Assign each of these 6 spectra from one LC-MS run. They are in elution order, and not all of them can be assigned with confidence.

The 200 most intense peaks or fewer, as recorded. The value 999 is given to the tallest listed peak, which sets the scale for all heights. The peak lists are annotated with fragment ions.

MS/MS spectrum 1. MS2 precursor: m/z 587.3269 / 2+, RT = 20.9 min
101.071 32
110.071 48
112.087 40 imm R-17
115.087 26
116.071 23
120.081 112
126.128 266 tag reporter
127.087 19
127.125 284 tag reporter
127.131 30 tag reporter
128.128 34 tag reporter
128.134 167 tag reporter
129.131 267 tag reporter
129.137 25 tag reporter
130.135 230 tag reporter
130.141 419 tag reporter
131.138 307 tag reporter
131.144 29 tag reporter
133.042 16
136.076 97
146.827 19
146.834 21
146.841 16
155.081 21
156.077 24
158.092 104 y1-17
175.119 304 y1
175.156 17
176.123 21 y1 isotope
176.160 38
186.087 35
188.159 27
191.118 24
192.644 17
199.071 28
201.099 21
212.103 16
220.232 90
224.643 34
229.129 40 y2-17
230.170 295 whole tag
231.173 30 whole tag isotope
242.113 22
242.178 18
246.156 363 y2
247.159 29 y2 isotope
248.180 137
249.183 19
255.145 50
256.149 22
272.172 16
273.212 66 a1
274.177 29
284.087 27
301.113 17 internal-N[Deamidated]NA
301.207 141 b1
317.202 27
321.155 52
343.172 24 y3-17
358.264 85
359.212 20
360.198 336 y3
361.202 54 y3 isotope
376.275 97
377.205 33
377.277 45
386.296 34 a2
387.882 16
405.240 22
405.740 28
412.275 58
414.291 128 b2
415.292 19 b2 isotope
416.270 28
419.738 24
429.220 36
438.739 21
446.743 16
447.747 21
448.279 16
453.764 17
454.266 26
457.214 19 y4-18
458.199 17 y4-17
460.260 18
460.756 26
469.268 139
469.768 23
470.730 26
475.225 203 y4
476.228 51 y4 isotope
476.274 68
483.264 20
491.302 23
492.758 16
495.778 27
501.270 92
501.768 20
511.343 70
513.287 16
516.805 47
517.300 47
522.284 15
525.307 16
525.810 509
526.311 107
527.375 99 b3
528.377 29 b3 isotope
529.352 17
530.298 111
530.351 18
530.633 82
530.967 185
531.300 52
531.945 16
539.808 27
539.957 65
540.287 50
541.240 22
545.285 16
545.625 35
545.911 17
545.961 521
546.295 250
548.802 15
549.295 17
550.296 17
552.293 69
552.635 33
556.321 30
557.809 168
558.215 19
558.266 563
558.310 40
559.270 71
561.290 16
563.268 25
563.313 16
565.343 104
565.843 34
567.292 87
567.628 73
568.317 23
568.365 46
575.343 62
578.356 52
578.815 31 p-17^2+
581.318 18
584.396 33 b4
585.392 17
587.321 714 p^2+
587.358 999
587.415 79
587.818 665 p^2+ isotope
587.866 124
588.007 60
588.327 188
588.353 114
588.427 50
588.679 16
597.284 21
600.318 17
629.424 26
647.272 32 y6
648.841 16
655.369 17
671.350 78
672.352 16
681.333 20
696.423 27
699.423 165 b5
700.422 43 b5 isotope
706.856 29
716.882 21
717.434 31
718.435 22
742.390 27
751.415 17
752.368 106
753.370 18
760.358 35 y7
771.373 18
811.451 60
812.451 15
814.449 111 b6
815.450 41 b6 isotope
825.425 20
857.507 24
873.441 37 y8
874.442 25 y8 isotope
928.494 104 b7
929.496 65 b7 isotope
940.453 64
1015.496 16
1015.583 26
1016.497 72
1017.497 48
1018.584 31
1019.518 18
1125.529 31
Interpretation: [TMT6plex]-AILGDN[Deamidated]NAR (firm)
Monoisotopic mass: 1172.6352 Da
Precursor error: +3.4 ppm

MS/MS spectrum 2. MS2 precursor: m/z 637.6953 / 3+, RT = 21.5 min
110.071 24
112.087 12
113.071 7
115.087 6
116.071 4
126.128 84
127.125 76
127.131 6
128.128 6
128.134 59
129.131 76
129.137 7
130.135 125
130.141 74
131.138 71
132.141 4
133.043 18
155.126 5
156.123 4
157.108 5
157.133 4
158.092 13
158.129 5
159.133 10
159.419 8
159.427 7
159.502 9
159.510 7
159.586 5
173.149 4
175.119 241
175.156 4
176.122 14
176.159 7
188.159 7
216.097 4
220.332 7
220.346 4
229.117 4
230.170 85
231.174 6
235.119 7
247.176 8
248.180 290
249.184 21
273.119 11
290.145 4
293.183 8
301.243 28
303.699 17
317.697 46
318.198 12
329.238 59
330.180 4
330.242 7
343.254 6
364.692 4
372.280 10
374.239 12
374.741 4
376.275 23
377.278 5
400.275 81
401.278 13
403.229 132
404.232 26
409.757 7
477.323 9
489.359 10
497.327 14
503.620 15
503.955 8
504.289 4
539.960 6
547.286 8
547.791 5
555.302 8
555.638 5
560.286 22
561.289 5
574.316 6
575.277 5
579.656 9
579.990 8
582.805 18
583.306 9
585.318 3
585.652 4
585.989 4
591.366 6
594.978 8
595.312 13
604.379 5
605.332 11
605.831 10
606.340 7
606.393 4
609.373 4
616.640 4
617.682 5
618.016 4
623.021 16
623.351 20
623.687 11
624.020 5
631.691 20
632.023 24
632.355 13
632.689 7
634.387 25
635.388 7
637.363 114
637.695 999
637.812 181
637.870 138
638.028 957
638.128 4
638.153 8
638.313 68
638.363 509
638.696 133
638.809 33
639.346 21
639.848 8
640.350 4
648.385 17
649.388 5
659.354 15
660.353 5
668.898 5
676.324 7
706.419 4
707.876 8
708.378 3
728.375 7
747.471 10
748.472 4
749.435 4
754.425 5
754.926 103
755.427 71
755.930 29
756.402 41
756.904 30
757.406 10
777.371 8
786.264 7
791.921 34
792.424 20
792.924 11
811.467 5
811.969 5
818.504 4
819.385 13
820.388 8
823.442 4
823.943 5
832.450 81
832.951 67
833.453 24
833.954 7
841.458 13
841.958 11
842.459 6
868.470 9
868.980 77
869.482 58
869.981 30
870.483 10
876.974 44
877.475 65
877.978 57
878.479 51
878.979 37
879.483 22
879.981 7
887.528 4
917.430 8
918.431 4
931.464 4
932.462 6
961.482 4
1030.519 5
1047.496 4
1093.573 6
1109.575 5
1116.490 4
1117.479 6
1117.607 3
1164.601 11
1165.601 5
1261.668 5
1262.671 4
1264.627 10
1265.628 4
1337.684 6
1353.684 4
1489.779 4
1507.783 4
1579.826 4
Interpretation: no peptide assigned

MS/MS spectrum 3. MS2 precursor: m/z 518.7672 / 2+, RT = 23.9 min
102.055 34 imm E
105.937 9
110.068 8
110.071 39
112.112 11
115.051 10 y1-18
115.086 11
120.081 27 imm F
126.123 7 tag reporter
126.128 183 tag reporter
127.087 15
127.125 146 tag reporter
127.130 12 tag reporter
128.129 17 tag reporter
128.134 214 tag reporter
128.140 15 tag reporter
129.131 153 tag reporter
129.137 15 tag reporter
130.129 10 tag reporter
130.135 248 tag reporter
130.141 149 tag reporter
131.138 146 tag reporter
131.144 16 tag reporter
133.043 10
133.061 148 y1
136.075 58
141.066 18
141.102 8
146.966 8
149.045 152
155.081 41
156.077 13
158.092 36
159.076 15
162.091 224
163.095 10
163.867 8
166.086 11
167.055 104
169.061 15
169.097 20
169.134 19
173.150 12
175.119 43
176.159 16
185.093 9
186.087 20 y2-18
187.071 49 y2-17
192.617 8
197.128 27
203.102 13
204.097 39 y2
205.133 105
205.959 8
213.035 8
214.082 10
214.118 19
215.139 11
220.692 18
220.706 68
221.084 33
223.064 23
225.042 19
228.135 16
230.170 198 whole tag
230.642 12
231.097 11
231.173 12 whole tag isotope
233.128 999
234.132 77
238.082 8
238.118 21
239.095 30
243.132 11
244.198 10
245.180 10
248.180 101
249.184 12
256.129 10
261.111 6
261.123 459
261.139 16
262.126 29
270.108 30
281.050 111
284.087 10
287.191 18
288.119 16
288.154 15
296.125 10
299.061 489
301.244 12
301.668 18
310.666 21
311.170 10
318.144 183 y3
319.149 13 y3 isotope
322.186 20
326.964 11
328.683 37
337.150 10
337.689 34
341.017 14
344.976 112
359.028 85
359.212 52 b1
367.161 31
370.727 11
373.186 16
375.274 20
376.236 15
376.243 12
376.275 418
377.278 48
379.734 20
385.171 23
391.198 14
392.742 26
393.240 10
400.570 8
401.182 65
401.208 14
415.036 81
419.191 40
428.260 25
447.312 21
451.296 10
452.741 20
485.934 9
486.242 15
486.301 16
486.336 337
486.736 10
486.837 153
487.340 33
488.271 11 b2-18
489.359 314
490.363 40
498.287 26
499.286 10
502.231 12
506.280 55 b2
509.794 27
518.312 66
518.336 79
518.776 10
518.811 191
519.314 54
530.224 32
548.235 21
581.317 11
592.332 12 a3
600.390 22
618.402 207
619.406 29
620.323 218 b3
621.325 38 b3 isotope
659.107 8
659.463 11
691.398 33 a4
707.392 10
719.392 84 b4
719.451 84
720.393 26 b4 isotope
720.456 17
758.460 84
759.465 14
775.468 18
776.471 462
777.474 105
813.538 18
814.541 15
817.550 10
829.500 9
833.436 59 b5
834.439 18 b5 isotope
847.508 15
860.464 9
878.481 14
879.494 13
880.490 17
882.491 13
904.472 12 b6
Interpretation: [TMT6plex]-EFNVNAN (tentative)

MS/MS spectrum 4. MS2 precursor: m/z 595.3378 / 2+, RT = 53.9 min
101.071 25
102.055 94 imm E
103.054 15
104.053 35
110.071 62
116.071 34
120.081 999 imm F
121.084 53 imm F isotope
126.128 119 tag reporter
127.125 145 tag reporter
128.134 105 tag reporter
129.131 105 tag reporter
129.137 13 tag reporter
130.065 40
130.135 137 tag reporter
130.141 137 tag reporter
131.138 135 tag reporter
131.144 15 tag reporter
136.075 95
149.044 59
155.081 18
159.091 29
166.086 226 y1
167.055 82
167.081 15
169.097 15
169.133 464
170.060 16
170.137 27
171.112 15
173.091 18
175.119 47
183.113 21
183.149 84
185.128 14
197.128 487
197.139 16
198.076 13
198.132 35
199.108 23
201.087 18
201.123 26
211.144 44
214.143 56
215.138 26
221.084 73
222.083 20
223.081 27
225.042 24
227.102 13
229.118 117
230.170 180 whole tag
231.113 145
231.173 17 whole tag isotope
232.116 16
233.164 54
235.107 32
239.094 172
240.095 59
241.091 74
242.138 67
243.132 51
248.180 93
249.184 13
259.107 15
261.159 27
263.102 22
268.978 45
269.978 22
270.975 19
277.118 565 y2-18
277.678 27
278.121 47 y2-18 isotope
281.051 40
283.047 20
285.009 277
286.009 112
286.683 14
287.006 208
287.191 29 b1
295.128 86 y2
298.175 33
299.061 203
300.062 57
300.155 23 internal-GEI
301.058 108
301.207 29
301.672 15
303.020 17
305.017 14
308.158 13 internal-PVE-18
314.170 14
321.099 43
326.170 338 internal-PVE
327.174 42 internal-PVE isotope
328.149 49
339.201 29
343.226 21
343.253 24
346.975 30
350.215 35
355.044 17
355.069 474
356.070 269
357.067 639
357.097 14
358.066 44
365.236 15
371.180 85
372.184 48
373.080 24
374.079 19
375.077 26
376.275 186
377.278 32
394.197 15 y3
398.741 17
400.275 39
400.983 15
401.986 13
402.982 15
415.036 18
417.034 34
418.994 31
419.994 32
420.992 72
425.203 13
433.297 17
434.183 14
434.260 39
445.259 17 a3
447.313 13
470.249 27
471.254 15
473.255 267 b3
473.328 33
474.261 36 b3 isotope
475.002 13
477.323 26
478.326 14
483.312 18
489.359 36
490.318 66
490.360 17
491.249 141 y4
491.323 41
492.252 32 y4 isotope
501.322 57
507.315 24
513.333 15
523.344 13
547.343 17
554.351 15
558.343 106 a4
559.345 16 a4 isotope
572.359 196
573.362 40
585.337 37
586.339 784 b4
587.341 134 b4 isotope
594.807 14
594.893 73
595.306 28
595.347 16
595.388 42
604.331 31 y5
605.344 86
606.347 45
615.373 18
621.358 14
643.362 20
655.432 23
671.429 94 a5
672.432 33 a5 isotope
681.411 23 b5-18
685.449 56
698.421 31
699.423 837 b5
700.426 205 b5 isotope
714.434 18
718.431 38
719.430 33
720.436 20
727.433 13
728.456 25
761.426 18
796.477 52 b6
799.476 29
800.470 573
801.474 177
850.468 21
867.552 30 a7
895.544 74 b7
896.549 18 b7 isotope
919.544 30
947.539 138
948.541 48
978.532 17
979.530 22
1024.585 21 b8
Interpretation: [TMT6plex]-GGEIIPVEF (firm)
Monoisotopic mass: 1188.6593 Da
Precursor error: +1.4 ppm

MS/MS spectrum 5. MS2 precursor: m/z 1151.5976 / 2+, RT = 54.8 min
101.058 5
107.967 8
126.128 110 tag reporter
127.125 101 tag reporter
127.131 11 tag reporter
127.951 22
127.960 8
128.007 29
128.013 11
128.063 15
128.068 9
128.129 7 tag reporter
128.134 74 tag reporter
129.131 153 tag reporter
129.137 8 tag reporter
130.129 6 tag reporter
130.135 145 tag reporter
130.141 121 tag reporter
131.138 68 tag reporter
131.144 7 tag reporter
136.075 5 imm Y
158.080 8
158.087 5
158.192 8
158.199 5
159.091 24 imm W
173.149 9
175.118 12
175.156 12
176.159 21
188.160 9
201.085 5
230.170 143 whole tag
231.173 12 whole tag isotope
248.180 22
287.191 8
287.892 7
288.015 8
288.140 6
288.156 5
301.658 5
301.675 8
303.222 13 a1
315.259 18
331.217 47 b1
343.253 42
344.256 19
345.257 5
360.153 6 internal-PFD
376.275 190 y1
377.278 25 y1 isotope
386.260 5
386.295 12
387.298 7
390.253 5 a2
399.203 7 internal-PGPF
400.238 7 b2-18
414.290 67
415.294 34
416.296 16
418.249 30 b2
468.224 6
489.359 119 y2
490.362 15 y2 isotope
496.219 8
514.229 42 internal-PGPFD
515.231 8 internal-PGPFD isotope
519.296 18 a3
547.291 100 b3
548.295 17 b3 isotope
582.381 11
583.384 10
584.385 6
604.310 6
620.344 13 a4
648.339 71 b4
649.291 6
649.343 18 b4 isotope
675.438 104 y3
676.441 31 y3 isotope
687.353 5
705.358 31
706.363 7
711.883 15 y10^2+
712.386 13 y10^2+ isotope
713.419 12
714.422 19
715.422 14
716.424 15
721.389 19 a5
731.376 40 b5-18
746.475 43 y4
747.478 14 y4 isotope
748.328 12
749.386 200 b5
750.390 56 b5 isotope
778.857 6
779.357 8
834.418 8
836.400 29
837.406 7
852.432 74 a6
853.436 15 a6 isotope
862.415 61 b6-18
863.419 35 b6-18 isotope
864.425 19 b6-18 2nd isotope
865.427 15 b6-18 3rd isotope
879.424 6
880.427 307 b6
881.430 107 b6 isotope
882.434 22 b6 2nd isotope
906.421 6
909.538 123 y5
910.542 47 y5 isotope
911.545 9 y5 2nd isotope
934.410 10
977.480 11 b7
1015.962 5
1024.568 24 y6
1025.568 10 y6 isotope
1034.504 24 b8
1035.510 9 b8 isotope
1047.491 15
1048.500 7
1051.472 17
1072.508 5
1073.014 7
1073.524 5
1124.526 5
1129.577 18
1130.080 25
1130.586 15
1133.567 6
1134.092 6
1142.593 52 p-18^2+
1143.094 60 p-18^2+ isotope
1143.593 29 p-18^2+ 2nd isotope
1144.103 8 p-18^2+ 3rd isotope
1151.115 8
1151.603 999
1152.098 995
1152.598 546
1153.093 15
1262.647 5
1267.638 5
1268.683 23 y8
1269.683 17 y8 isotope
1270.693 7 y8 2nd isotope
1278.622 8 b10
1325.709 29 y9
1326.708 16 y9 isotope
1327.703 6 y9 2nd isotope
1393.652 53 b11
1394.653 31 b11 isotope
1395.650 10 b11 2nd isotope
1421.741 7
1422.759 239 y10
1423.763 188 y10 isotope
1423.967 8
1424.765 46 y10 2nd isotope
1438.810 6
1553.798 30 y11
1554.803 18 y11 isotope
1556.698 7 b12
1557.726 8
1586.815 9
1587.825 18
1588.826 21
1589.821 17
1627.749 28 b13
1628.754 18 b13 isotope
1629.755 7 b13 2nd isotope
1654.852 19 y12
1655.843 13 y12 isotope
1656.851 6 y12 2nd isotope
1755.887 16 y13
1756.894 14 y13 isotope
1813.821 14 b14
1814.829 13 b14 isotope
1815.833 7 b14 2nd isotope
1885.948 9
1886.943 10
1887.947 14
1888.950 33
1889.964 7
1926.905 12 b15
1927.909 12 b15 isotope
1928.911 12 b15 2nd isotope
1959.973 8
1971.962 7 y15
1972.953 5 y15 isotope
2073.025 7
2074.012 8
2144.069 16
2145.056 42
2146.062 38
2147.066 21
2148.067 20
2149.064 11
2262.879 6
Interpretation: [TMT6plex]-TSETTMPGPFDYAWLK[TMT6plex] (firm)
Monoisotopic mass: 2301.1757 Da
Precursor error: +2.1 ppm

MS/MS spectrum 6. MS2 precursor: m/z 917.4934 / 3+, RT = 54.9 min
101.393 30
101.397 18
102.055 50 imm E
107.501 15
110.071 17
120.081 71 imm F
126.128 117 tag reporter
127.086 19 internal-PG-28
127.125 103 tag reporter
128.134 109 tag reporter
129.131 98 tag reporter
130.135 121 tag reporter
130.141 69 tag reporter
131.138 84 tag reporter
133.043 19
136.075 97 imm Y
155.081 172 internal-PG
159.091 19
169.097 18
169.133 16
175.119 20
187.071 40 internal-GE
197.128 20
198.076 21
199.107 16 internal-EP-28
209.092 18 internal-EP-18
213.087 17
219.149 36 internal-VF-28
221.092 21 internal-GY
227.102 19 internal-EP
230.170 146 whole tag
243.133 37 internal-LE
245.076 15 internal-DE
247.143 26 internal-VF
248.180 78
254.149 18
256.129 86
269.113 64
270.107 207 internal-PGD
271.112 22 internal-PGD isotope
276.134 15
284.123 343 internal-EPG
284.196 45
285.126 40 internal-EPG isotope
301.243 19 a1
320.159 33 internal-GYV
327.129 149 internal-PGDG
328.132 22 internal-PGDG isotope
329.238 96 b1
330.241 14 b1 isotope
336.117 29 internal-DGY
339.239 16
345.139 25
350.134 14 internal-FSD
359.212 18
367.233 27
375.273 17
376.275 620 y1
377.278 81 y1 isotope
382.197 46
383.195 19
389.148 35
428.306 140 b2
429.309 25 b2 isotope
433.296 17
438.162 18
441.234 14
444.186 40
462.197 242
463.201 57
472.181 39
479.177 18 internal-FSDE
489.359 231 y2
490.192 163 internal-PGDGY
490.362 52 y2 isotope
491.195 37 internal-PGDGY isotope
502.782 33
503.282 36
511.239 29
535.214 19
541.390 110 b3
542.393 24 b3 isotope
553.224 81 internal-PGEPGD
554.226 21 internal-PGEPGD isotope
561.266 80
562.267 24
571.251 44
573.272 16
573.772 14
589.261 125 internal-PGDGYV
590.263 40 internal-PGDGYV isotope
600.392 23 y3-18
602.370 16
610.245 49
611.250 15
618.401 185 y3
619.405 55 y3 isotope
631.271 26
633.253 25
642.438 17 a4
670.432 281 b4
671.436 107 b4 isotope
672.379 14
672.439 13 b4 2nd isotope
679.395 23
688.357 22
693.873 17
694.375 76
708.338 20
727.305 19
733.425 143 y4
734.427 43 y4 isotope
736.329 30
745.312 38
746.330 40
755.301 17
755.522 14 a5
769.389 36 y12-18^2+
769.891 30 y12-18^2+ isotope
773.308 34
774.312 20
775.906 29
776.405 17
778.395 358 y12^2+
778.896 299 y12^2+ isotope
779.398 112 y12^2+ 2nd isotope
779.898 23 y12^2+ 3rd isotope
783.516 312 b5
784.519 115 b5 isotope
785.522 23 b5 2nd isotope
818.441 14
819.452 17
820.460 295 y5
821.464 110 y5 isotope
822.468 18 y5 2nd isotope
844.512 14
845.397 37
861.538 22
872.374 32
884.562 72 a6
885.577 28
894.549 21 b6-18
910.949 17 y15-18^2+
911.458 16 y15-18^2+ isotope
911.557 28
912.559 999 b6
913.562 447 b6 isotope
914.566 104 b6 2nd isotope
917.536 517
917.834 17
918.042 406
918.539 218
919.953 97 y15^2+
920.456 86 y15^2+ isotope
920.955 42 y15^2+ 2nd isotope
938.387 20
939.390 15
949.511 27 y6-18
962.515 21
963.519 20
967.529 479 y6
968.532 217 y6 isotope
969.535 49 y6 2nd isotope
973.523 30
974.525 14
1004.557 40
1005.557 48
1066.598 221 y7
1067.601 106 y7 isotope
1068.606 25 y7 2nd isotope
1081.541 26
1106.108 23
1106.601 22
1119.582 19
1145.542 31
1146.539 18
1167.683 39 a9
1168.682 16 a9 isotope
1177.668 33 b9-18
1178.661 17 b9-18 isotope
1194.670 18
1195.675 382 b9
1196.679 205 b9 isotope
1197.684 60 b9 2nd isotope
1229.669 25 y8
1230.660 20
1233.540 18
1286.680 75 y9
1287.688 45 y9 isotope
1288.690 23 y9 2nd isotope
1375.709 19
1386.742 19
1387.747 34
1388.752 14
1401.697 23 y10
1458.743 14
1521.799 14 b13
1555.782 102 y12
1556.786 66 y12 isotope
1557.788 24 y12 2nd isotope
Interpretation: [TMT6plex]-VVLELEPGEPGDGYVFSDEIK[TMT6plex] (firm)
Monoisotopic mass: 2749.4468 Da
Precursor error: +4.2 ppm
Protein match: Elongation factor G (fusA, A0A6P1ZH09)
Organism: Oceanidesulfovibrio marinus

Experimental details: The origin of the sample is Oceanidesulfovibrio marinus. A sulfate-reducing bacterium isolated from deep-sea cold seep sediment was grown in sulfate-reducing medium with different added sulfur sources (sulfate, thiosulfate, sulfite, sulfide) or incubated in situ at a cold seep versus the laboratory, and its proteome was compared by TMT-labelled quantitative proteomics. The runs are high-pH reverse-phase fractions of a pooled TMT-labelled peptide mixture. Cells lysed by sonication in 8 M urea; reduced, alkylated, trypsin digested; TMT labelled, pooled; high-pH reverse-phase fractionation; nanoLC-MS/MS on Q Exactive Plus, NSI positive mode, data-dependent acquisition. Sample conditions: run type: fraction series; strain: CS1; material: cells. The proteins underwent trypsin digestion. Mass spectrometer Q Exactive Plus, fragmentation HCD.